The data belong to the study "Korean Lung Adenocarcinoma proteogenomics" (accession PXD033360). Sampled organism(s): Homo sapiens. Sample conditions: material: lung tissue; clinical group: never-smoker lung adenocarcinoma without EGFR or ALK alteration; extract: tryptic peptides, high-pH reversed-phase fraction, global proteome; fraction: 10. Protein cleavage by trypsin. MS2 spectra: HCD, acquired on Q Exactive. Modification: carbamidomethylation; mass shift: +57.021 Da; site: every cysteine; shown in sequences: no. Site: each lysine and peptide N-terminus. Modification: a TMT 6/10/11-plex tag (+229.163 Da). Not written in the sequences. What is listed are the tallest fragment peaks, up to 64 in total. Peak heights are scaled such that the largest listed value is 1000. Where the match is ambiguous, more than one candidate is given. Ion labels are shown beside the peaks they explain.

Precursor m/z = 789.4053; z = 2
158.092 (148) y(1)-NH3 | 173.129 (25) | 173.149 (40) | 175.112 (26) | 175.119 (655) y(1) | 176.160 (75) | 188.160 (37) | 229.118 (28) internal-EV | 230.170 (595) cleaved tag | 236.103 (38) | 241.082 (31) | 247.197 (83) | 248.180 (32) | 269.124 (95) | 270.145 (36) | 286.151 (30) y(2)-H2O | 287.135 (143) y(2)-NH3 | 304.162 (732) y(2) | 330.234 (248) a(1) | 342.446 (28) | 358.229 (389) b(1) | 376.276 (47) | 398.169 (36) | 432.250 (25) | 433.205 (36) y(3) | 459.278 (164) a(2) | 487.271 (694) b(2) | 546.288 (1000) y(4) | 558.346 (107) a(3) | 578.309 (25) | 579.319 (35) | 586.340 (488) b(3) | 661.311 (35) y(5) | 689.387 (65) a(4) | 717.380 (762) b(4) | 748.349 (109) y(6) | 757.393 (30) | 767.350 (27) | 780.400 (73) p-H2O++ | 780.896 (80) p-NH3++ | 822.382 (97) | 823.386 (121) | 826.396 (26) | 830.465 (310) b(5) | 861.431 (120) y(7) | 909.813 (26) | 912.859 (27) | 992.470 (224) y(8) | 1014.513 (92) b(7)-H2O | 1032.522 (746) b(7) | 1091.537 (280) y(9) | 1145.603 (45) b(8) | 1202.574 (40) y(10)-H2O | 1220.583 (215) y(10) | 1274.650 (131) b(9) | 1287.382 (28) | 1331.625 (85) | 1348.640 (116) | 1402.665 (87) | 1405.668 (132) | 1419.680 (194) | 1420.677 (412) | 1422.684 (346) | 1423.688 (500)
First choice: QEVMISDLEER
ID confidence: 99%
Next best: nothing close
PTMs: only the fixed ones
Formula: C63[13C]4H113N16[15N]O24S
Calculated monoisotopic mass: 1576.7970 Da
Precursor mass error: -0.6 ppm
Share of listed intensity explained: 75%
Backbone bonds with an ion: 10 of 10
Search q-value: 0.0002
Protein: Myosin-10 (MYH10, P35580)
Species: Homo sapiens
Neutral mass: 1576.796 Da
Residues whose order the peaks leave open: none